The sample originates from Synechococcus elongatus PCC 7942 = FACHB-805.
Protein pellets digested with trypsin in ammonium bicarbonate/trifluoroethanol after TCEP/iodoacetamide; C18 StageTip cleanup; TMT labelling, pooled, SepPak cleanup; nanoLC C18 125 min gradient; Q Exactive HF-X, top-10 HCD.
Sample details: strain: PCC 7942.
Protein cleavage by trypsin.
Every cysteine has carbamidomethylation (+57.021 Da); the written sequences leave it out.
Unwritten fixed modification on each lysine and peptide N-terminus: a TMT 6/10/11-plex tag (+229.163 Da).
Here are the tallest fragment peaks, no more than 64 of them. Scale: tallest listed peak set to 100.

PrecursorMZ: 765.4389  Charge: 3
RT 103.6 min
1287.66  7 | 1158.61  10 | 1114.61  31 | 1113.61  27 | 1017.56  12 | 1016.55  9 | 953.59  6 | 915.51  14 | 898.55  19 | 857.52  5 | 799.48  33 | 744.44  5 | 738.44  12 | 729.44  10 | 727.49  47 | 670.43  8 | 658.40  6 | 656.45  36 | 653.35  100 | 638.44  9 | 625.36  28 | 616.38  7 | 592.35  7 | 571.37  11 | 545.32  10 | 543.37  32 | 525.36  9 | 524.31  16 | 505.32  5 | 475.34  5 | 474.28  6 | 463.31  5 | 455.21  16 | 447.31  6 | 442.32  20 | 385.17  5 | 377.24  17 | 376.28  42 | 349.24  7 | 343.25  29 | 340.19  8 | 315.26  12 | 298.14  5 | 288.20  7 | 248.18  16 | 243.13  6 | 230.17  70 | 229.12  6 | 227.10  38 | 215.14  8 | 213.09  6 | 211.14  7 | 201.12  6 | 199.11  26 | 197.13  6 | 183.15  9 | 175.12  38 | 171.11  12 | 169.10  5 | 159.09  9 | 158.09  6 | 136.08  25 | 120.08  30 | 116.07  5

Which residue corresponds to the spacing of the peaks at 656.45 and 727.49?
The gap is 71.04, which matches alanine (A), residue mass 71.04.

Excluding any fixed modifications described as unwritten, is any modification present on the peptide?
None to report.

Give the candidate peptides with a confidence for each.
IVTLAPELDPTGEAIAWLR 0.99

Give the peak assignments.
175.12 → y1
288.20 → y2
474.28 → y3
545.32 → y4
658.40 → y5
729.44 → y6
915.51 → y8
1016.55 → y9
1113.61 → y10
343.25 → b1
442.32 → b2
543.37 → b3
656.45 → b4
727.49 → b5
953.59 → b7
158.09 → y1-NH3
525.36 → b3-H2O
638.44 → b4-H2O
315.26 → a1
298.14 → internal APE
340.19 → internal PEL
385.17 → internal PTGE
455.21 → internal PELD
159.09 → imm W
230.17 → intact tag
1114.61 → y10 13C

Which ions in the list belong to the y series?
y1, y2, y3, y4, y5, y6, y8, y9 and y10.